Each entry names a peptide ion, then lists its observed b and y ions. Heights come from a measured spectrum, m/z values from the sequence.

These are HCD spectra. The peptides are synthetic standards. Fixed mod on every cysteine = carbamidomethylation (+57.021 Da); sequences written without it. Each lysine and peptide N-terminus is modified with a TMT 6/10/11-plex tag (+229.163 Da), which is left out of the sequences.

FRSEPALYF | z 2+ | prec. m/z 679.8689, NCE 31
166.086 110 y1
329.150 350 y2
375.211 200 b4^2
423.737 90 b5^2
459.256 430 b6^2
515.798 999 b7^2
533.340 30 b2
597.329 849 b8^2
610.324 80 y5
620.372 20 b3
749.414 200 b4
846.467 20 b5
917.504 400 b6
982.499 20 y8
1030.588 789 b7
1193.652 80 b8

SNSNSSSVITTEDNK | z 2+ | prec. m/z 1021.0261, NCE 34
317.202 118 b1
376.276 235 y1
431.245 176 b2
490.319 999 y2
518.277 118 b3
605.346 235 y3
632.320 176 b4
719.352 118 b5
734.388 118 y4
806.384 176 b6
835.436 235 y5
893.416 294 b7
936.484 470 y6
992.485 411 b8
1049.568 353 y7
1105.569 353 b9
1148.636 59 y8
1206.616 118 b10
1235.668 118 y9
1322.700 118 y10
1409.732 118 y11
1551.734 235 b13

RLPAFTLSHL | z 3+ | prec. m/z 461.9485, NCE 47
132.102 110 y1
193.639 529 b1^2
250.181 100 b2^2
269.161 549 y2
298.708 200 b3^2
334.226 779 b4^2
356.193 160 y3
386.271 609 b1
407.760 999 b5^2
458.284 809 b6^2
469.277 30 y4
499.355 120 b2
514.826 110 b7^2
596.408 60 b3
667.445 360 b4
814.514 230 b5
915.561 170 b6

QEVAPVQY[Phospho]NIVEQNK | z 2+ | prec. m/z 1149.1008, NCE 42
358.229 370 b1
376.276 350 y1
487.271 999 b2
490.319 150 y2
586.340 569 b3
618.377 170 y3
657.377 500 b4
747.420 260 y4
754.430 60 b5
846.488 120 y5
853.498 110 b6
959.572 40 y6
981.557 70 b7
1073.615 50 y7

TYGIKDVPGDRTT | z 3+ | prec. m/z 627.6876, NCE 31
120.066 44 y1
221.113 22 y2
331.218 44 b1
377.214 222 y3
511.326 44 b5^2
568.839 999 b6^2
609.338 44 y9^2
618.374 488 b7^2
646.315 155 y6
694.391 44 y11^2
695.411 22 b9^2
745.384 289 y7
752.924 200 b10^2
775.922 44 y12^2

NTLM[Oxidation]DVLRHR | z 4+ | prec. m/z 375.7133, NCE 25
175.119 170 y1
291.185 30 y4^2
312.178 30 y2
340.719 230 y5^2
344.213 180 b1
398.233 280 y6^2
445.261 919 b2
468.279 10 y3
471.751 999 y7^2
528.293 40 y8^2
558.345 70 b3
705.380 10 b4

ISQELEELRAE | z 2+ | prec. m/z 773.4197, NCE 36
148.060 100 y1
219.098 160 y2
343.254 849 b1
375.199 130 y3
430.230 30 y7^2
430.286 290 b2
488.283 999 y4
558.345 230 b3
617.325 310 y5
664.375 90 b9^2
687.387 639 b4
746.368 100 y6
800.472 280 b5
859.452 180 y7
929.514 340 b6
988.495 60 y8
1058.557 260 b7
1171.641 70 b8
1203.585 180 y10

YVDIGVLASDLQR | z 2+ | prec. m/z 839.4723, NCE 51
175.119 689 y1
303.178 100 y2
393.234 599 b1
416.262 390 y3
492.302 190 b2
531.289 30 y4
607.329 999 b3
618.321 20 y5
689.358 20 y6
720.413 130 b4
777.434 500 b5
802.442 10 y7
876.503 90 b6
958.532 10 y9
1071.616 30 y10

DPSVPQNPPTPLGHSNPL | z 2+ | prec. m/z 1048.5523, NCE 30
229.155 90 y2
343.198 30 y3
345.197 749 b1
529.282 240 b3
567.289 80 y5
624.310 90 y6
628.350 999 b4
833.941 160 b14^2
834.447 410 y8
853.462 120 b6
877.457 210 b15^2
934.479 330 b16^2
935.495 220 y9
967.505 649 b7
1032.547 70 y10
1129.600 440 y11
1262.658 150 b10
1468.754 180 y14
1751.907 80 y17

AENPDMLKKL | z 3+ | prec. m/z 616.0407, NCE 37
132.102 22 y1
301.207 293 b1
423.812 76 y3^2
430.250 315 b2
480.355 76 y4^2
489.360 185 y2
544.293 326 b3
545.875 999 y5^2
603.388 43 y6^2
641.346 22 b4
651.915 337 y7^2
679.381 98 b8^2
708.936 141 y8^2
756.373 423 b5
773.457 119 y9^2
887.413 54 b6
959.702 33 y4
1090.742 22 y5
1302.822 11 y7

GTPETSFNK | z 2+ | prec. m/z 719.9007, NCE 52
287.192 999 b1
376.276 290 y1
388.239 529 b2
490.319 160 y2
614.335 160 b4
637.387 50 y3
715.382 70 b5
724.419 50 y4
802.414 20 b6
825.467 30 y5